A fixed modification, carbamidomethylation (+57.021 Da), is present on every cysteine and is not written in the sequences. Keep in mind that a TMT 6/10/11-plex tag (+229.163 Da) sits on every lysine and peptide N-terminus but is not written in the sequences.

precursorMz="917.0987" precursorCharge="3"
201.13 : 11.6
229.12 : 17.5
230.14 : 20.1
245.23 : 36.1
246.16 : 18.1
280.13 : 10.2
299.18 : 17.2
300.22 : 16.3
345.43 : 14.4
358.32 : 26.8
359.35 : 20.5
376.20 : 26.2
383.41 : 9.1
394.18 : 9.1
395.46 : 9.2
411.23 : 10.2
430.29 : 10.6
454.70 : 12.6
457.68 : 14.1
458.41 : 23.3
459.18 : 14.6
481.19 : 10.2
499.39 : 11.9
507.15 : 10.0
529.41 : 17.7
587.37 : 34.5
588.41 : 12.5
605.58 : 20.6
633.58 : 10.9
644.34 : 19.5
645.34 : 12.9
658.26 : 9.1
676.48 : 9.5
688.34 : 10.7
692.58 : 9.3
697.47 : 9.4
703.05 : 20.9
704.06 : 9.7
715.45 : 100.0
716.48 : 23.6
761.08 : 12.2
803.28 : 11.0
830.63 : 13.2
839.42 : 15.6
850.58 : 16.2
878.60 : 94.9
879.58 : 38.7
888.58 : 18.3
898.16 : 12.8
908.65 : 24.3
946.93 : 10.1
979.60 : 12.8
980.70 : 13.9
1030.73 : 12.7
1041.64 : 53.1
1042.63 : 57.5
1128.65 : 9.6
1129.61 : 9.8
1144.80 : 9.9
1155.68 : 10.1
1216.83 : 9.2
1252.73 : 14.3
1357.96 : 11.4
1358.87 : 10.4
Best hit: DIEQYYSTQIDEM(+15.99)PM(+15.99)NVADLI (0.99)
Elemental formula: C116[13C]4H186N25[15N]O43S2; Calculated monoisotopic mass: 2748.2713 Da; Precursor mass error: +1.1 ppm; Share of listed intensity explained: 42%; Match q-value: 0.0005; Source protein: Eukaryotic initiation factor 4A-III (EIF4A3, P38919); Protein positions: 391-411
Matched peaks: 245.23 -> y2+ +LI; 644.34 -> y6+; 888.58 -> y8+ +PM(+15.99); 345.43 -> b1+ +D; 458.41 -> b2+ +I; 587.37 -> b3+ +E; 715.45 -> b4+ +Q; 878.60 -> b5+ +Y; 1041.64 -> b6+ +Y; 1128.65 -> b7+ +S; 697.47 -> b4-H2O+; 430.29 -> a2+; 850.58 -> a5+; 588.41 -> b3+ isotope; 716.48 -> b4+ isotope; 879.58 -> b5+ isotope

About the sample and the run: The sample comes from Homo sapiens. The digesting enzyme was trypsin. Instrument = Orbitrap Fusion; fragmentation = HCD. Low-resolution MS/MS; allow 0.5 m/z on fragment masses.